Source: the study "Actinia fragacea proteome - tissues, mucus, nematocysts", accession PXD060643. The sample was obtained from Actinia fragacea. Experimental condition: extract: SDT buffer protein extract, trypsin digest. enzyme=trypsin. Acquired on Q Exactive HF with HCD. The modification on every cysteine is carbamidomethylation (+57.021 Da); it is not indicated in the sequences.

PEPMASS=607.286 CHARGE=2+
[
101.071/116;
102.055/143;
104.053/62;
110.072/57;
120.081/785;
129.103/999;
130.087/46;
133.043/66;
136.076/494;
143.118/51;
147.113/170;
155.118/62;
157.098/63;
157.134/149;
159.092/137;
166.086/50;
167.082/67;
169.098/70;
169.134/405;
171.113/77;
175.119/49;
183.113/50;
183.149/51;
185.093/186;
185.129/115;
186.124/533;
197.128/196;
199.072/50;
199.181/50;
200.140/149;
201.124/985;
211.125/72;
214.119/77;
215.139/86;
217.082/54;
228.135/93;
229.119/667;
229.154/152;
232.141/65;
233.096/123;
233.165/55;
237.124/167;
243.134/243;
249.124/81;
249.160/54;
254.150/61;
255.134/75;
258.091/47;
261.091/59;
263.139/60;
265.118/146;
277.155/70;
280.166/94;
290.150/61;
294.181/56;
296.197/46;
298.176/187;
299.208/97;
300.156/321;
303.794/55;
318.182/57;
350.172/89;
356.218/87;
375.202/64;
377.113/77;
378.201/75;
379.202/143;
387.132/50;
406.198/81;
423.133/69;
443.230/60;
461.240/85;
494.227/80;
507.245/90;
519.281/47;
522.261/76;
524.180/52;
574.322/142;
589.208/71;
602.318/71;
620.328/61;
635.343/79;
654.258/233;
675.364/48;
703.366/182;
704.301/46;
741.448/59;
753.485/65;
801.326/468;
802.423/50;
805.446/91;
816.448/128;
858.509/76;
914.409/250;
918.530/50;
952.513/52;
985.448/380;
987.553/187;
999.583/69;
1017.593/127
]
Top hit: N[+0.9840]LALFCDTMK 98%
Modified residues: deamidation on N1 | Monoisotopic mass: 1212.5519 Da | Share of listed intensity explained: 41% | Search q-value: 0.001 | From protein: Failed axon connections homolog (LOC116292858, A0A6P8HM51) | Location: 279-288 | Order not fixed by the main ion series: N1-L2, T8-M9
Marked peaks: 104.053 is Imm-M, 120.081 is Imm-F, 129.103 is y1-H2O, 130.087 is y1-NH3, 133.043 is Imm-C(cam), 147.113 is y1, 201.124 is a2, 229.119 is b2, 300.156 is b3, 377.113 is internal-CDT, 379.202 is y3, 423.133 is internal-FCD, 494.227 is y4, 524.180 is internal-FCDT, 654.258 is y5, 801.326 is y6, 914.409 is y7, 985.448 is y8